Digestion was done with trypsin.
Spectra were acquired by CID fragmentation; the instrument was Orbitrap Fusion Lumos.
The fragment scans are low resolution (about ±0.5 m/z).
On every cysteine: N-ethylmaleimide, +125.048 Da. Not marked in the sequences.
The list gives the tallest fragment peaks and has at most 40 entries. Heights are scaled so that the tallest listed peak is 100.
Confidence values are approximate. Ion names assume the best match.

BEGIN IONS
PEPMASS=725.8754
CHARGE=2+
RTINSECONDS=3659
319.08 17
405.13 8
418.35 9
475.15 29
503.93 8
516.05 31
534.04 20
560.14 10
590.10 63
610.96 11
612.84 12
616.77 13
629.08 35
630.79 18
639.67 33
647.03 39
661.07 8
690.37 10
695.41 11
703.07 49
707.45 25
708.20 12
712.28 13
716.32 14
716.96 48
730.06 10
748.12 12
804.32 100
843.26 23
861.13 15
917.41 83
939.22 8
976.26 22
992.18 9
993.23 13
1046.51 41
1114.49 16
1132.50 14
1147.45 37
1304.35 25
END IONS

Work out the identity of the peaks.
319.08	y3 +TAK
475.15	y5 +GV
590.10	y6 +D
703.07	y7 +I
804.32	y8 +T
917.41	y9 +I
1046.51	y10 +E
1147.45	y11 +T
639.67	y12^2+ +M
405.13	b4
534.04	b5 +E
647.03	b6 +I
748.12	b7 +T
861.13	b8 +I
976.26	b9 +D
1132.50	b11 +GV
1304.35	b13 +TA
630.79	y12-H2O^2+
516.05	b5-H2O
629.08	b6-H2O
730.06	b7-H2O
843.26	b8-H2O
1114.49	b11-H2O
716.96	p-H2O^2+

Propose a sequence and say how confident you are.
TAMTEITIDGVTAK 0.99

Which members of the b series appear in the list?
b4, b5, b6, b7, b8, b9, b11 and b13.

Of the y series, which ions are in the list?
y3, y5, y6, y7, y8, y9, y10, y11 and y12.

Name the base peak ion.
The ion y8 accounts for m/z 804.32: the last 8 residues (TIDGVTAK), charge 1+.

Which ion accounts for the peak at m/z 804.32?
m/z 804.32 is due to y8, that is, the last 8 residues (TIDGVTAK), charge 1+.